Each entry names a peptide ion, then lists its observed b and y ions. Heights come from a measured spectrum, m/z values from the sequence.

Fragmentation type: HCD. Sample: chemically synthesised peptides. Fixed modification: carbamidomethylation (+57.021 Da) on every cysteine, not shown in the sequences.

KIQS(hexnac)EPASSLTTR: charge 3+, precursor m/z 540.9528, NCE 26
```
242.186, 13 <b2>
276.167, 2 <y2>
289.169, 3 <y5^2+>
332.685, 8 <y6^2+>
370.245, 12 <b3>
377.214, 37 <y3>
416.730, 27 <y8^2+>
490.298, 16 <y4>
577.330, 30 <y5>
664.362, 67 <y6>
735.400, 12 <y7>
832.452, 100 <y8>
961.495, 9 <y9>
```

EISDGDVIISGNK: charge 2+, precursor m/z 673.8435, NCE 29
```
147.113, 4 <y1>
243.134, 20 <b2>
261.156, 6 <y2>
318.177, 14 <y3>
330.166, 2 <b3>
405.209, 64 <y4>
518.293, 52 <y5>
552.780, 1 <y11^2+>
609.322, 1 <y12^2+>
617.241, 2 <b6>
631.377, 46 <y6>
716.310, 4 <b7>
730.446, 24 <y7>
829.394, 2 <b8>
845.473, 12 <y8>
902.494, 35 <y9>
1017.521, 24 <y10>
1086.531, 6 <b11>
1104.553, 100 <y11>
1217.637, 1 <y12>
```

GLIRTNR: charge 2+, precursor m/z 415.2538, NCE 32
```
171.113, 34 <b2>
175.119, 100 <y1>
273.659, 3 <y4^2+>
284.197, 5 <b3>
289.162, 12 <y2>
330.201, 14 <y5^2+>
386.743, 3 <y6^2+>
390.210, 64 <y3>
440.298, 17 <b4>
541.346, 9 <b5>
546.311, 5 <y4>
655.389, 34 <b6>
```

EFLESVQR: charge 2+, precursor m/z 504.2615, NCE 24
```
175.119, 12 <y1>
277.118, 27 <b2>
303.178, 20 <y2>
366.206, 18 <y6^2+>
390.202, 5 <b3>
402.246, 17 <y3>
439.740, 3 <y7^2+>
489.278, 100 <y4>
519.245, 1 <b4>
618.321, 100 <y5>
731.405, 71 <y6>
878.473, 3 <y7>
```

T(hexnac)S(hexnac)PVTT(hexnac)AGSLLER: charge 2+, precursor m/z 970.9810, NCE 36
```
175.119, 100 <y1>
304.162, 16 <y2>
417.246, 18 <y3>
530.330, 15 <y4>
617.362, 15 <y5>
674.383, 77 <y6>
745.420, 65 <y7>
1049.547, 18 <y8>
1150.595, 26 <y9>
1346.716, 72 <y11>
```

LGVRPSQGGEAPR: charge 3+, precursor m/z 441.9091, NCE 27
```
171.113, 5 <b2>
175.119, 1 <y1>
272.172, 4 <y2>
343.209, 9 <y3>
369.716, 2 <b7^2+>
398.227, 2 <b8^2+>
426.282, 2 <b4>
449.723, 1 <y9^2+>
472.251, 4 <y4>
527.773, 8 <y10^2+>
529.273, 6 <y5>
577.307, 23 <y11^2+>
586.294, 22 <y6>
605.818, 100 <y12^2+>
610.367, 4 <b6>
738.426, 3 <b7>
898.438, 1 <y9>
```

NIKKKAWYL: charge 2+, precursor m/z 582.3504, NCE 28
```
132.102, 13 <y1>
228.134, 23 <b2>
295.165, 31 <y2>
435.271, 10 <b7^2+>
468.787, 34 <y7^2+>
516.803, 100 <b8^2+>
525.329, 11 <y8^2+>
680.377, 11 <y5>
808.472, 31 <y6>
869.536, 19 <b7>
936.567, 75 <y7>
```

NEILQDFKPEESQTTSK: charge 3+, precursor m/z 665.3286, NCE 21
```
244.093, 46 <b2>
357.177, 35 <b3>
470.261, 9 <b4>
494.759, 1 <b8^2+>
503.738, 13 <y9^2+>
567.786, 5 <y10^2+>
598.320, 3 <b5>
641.320, 12 <y11^2+>
651.331, 1 <y6>
698.833, 20 <y12^2+>
713.346, 3 <b6>
762.862, 42 <y13^2+>
780.373, 2 <y7>
819.404, 100 <y14^2+>
860.415, 3 <b7>
875.947, 85 <y15^2+>
940.468, 2 <y16^2+>
988.510, 2 <b8>
1006.469, 8 <y9>
```

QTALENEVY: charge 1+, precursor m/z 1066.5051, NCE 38
```
182.081, 8 <y1>
230.114, 100 <b2>
281.150, 5 <y2>
301.151, 61 <b3>
414.235, 9 <b4>
543.277, 5 <b5>
```

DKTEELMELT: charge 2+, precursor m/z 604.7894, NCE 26
```
120.066, 42 <y1>
233.150, 36 <y2>
244.129, 8 <b2>
345.177, 2 <b3>
362.192, 8 <y3>
424.197, 5 <b7^2+>
474.219, 6 <b4>
488.718, 21 <b8^2+>
493.233, 5 <y4>
545.260, 3 <b9^2+>
603.262, 10 <b5>
606.317, 2 <y5>
716.346, 28 <b6>
847.387, 31 <b7>
976.429, 100 <b8>
1089.513, 26 <b9>
```

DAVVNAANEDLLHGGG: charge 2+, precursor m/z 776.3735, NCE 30
```
187.071, 53 <b2>
286.140, 100 <b3>
327.141, 49 <y4>
385.208, 15 <b4>
440.225, 14 <y5>
499.251, 3 <b5>
570.288, 12 <b6>
641.325, 3 <b7>
668.336, 16 <y7>
797.379, 10 <y8>
911.422, 29 <y9>
982.459, 38 <y10>
1053.496, 26 <y11>
1167.539, 49 <y12>
1266.607, 21 <y13>
```